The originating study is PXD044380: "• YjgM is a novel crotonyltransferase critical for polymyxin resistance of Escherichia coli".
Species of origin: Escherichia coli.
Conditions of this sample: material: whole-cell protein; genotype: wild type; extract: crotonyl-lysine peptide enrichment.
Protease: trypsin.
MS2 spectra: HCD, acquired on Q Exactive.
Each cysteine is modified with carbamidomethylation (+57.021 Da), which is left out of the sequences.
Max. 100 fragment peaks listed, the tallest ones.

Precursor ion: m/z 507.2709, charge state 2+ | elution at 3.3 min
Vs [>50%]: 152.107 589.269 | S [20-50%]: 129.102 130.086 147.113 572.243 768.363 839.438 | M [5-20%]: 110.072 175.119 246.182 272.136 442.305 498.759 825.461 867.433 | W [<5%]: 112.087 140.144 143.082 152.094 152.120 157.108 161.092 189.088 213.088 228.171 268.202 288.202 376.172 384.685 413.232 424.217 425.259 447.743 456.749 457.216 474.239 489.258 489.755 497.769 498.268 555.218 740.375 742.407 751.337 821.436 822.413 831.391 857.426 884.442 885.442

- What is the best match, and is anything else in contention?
  #1 RDANDK[Crotonyl]VK - 0.99

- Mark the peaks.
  {"b5": 572.24, "b6": 768.36, "y1": 147.11, "y1-H2O": 129.10, "y1-NH3": 130.09, "a7": 839.44, "b7": 867.43, "parent-NH3++": 498.76, "y2": 246.18, "y3": 442.31, "b2": 272.14, "b5-NH3": 555.22, "parent-H2O++": 498.27, "b6++": 384.69, "b6-NH3": 751.34, "b6-NH3++": 376.17, "y6": 742.41, "b4": 457.22, "imm R-NH3": 112.09, "y2-H2O": 228.17}

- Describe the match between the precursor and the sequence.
  Using the theoretical m/z of 507.2724, one obtains an error of -2.9 ppm.

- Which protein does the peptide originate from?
  Ribosome-recycling factor (frr, P0A807), residues 133 to 140.